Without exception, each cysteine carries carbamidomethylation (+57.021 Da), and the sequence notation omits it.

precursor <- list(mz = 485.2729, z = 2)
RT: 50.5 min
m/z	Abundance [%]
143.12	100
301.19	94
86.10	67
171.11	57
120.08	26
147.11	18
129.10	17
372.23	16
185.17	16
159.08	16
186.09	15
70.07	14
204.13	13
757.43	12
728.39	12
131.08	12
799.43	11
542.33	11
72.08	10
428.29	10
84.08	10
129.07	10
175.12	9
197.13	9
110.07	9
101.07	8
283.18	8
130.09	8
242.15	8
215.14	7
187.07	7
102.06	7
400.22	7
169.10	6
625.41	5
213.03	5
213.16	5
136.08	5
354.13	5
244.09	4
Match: GLAGEGLAPGK
Confidence: high, 99%
Mods: none
Molecular formula: C42H72N12O14
Calculated mass: 968.5291 Da
Mass error: +2.2 ppm
Share of listed intensity explained: 77%
Peptide ends: one end was not made by the enzyme
Residues whose order the peaks leave open: G1-L2, G4-E5, G6-L7
Ion assignments: 147.11 is y1 | 204.13 is y2 | 301.19 is y3 | 372.23 is y4 | 542.33 is y6 | 728.39 is y8 | 799.43 is y9 | 400.22 is y9++ | 171.11 is b2 | 242.15 is b3 | 129.10 is y1-H2O | 130.09 is y1-NH3 | 283.18 is y3-H2O | 143.12 is a2 | 101.07 is int. AG-CO | 129.07 is int. AG | 159.08 is int. GE-CO | 169.10 is int. AP | 187.07 is int. GE | 244.09 is int. GEG | 70.07 is Imm-P | 84.08 is Imm-K-NH3 | 86.10 is Imm-L/I | 102.06 is Imm-E

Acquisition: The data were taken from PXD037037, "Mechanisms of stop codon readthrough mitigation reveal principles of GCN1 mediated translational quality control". Species listed for the study: Caenorhabditis elegans and Homo sapiens. The proteins underwent trypsin digestion. Instrument: Q Exactive HF, HCD.